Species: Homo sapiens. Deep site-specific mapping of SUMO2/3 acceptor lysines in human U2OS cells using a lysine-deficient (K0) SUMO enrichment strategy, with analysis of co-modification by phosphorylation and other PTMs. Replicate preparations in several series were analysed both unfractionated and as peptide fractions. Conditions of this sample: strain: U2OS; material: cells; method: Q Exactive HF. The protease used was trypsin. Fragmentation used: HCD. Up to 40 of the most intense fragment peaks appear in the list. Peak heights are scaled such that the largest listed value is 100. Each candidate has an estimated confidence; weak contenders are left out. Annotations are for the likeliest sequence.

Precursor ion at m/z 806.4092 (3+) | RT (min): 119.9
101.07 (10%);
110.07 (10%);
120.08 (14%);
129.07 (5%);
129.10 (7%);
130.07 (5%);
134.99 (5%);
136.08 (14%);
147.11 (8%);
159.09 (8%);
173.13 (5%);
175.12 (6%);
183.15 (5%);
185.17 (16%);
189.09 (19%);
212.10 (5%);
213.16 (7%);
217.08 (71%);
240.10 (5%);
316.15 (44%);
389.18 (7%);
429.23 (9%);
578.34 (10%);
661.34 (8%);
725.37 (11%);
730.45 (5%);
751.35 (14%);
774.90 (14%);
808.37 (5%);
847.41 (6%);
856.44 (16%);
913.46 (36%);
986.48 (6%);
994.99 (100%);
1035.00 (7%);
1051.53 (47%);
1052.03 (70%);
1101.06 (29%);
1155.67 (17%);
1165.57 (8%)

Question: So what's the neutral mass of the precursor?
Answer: Applying (m/z − 1.00728) × 3 yields 2416.206 Da.

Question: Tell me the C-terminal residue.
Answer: K, that is, lysine.

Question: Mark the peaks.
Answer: y1 (147.11), y6 (808.37), y9 (1165.57), y10²⁺ (661.34), y11²⁺ (725.37), y12²⁺ (774.90), y13²⁺ (856.44), y14²⁺ (913.46), y15²⁺ (994.99), y16²⁺ (1051.53), y17²⁺ (1101.06), b2 (217.08), b3 (316.15), b4 (429.23), y1-H2O (129.10), y15-NH3²⁺ (986.48), a2 (189.09), internal-VI-CO (185.17), internal-VI (213.16), Imm-Q (101.07), Imm-F (120.08), Imm-Y (136.08), Imm-W (159.09), y16²⁺ M+1 (1052.03)

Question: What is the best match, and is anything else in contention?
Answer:
1. SEVIYNYVQRPFIQMSWEK, probability 0.99

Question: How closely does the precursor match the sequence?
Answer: The calculated m/z equals 806.4035; accordingly, the error equals +7.1 ppm.

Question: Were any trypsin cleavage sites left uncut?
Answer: Missed sites: 0.

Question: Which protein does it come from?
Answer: BTB/POZ domain-containing protein KCTD20 (KCTD20, Q7Z5Y7), residues 339 to 357.